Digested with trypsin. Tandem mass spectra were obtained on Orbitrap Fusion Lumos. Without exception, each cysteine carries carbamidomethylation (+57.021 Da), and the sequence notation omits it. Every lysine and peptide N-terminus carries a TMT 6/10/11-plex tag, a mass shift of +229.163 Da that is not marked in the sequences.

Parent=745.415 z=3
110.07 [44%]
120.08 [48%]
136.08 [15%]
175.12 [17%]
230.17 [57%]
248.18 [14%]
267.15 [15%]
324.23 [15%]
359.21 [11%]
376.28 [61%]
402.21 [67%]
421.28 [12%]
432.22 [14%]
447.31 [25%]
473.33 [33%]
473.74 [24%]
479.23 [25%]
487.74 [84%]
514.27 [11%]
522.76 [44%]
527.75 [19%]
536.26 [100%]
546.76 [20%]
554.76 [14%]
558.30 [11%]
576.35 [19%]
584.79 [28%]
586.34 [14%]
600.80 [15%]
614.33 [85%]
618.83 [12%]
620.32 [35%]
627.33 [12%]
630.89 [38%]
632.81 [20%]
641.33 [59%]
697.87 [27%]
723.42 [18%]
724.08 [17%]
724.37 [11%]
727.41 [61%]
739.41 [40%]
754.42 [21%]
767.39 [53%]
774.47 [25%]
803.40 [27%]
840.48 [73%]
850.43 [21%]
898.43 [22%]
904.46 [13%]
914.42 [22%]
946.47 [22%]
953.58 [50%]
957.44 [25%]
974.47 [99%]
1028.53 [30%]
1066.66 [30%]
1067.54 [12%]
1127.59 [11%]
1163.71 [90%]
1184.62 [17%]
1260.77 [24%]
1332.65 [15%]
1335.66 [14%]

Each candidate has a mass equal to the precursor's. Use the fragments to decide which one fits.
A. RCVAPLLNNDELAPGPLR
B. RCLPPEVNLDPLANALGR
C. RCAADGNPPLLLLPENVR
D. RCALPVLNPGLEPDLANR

C fits best. Ion matches (b and y): 1 for A, 1 for B, 17 for C and 1 for D.

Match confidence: firm
Peak identities: 536.26 (b(8)++); 974.47 (b(7)); 1163.71 (y(10)); 614.33 (y(5)); 487.74 (b(7)++); 402.21 (b(5)++); 727.41 (y(6)); 641.33 (b(10)++); 230.17 (tag ion); 953.58 (y(8)); 739.41 (parent-H2O+++); 630.89 (y(11)++); 1066.66 (y(9)); 584.79 (b(9)++); 803.40 (b(5)); 697.87 (b(11)++); 479.23 (b(7)-NH3++); 957.44 (b(7)-NH3); 1260.77 (y(11)); 946.47 (a(7)); 754.42 (b(12)++); 527.75 (b(8)-NH3++); 175.12 (y(1)); 324.23 (int(PLL)); 421.28 (int(PPLL))
Looks chimeric with: EFNFM(ox)HGVGMTYEAK (3+), giving 376.28 (y(1)); 447.31 (y(2)); 576.35 (y(3)); 620.32 (b(3)); 767.39 (b(4)); 914.42 (b(5)); 1028.53 (y(7)); 1127.59 (y(8)); 1184.62 (y(9))